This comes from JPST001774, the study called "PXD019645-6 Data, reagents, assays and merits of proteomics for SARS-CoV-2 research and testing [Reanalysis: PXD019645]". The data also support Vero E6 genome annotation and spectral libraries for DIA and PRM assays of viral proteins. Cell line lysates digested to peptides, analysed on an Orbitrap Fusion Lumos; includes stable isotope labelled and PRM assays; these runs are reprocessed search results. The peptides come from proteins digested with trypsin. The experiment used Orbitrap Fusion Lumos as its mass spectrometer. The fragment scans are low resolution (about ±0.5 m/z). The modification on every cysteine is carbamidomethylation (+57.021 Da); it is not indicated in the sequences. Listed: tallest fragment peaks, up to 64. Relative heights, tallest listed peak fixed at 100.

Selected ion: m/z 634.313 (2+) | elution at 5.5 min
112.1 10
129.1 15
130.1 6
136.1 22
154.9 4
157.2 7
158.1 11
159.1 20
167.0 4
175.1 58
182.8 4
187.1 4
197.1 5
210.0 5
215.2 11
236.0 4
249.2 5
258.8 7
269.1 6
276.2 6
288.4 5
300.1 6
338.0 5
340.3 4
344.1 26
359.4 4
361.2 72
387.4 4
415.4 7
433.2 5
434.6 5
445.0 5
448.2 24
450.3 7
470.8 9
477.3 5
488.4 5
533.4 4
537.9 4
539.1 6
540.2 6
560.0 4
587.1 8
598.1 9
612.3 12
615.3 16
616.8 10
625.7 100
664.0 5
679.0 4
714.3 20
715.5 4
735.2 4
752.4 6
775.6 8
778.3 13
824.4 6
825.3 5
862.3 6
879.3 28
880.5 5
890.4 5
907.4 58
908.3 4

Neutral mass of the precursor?
The neutral mass is 1266.611 Da, from (m/z − 1.00728) × 2.

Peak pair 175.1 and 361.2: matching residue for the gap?
Spacing 186.1 -> tryptophan (W), residue mass 186.1.

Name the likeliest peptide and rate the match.
RGNSTVYEWR - 99%

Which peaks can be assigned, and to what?
175.1: y1 | 361.2: y2 | 752.4: y5 | 470.8: y7²⁺ | 615.3: b6 | 778.3: b7 | 907.4: b8 | 157.2: y1-H2O | 158.1: y1-NH3 | 344.1: y2-NH3 | 197.1: b2-NH3 | 598.1: b6-NH3 | 890.4: b8-NH3 | 129.1: a1 | 300.1: a3 | 625.7: parent-H2O²⁺ | 136.1: Imm-Y | 159.1: Imm-W | 908.3: b8 M+1

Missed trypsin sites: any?
Missed after R1; count 1.

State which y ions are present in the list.
y1, y2, y5 and y7.

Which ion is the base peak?
That's parent-H2O²⁺ at m/z 625.7, in other words the whole peptide after loss of water.

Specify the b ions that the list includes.
b6, b7 and b8.